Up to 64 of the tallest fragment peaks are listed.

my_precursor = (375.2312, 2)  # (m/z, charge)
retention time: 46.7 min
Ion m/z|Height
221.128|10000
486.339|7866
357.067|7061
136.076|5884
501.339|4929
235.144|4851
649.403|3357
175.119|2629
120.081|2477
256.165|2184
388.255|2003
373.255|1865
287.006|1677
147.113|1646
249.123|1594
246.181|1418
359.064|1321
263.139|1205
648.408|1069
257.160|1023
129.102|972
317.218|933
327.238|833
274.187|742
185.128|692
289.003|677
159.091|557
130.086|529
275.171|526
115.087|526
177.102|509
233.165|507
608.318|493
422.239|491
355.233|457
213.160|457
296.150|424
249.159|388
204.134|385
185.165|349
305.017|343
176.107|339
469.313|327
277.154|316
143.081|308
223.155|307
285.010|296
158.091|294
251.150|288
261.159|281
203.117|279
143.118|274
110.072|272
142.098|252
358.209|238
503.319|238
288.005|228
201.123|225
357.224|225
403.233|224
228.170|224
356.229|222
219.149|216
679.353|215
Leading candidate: TFLAAVK
P(correct): 0.99
PTMs: none
Precursor error: -0.6 ppm
Matched intensity: 37%
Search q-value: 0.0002
Observed mass: 748.448 Da
Interpreted peaks:
147.113,y1
246.181,y2
317.218,y3
388.255,y4
501.339,y5
648.408,y6
249.123,b2
129.102,y1-H2O
130.086,y1-NH3
228.170,y2-H2O
221.128,a2
256.165,internal LAA
355.233,internal LAAV
403.233,internal FLAA
120.081,Imm-F
Likely co-fragmented peptide: AAWFAGK, charge 2, m/z 375.70; its peaks: b2 143.081, y2 204.134, y3 275.171, y4 422.239, y5 608.318, y6 679.353

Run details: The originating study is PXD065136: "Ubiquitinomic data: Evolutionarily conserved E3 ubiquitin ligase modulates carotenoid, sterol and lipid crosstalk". The sample originates from Phaffia rhodozyma. The sample: strain: CBS 6938; genotype: wild type; material: cells; time: 12 h culture; extract: K-ε-GG ubiquitin remnant peptide enrichment. The digesting enzyme was trypsin. Peptides were fragmented with HCD and the spectra were recorded on Q Exactive HF-X.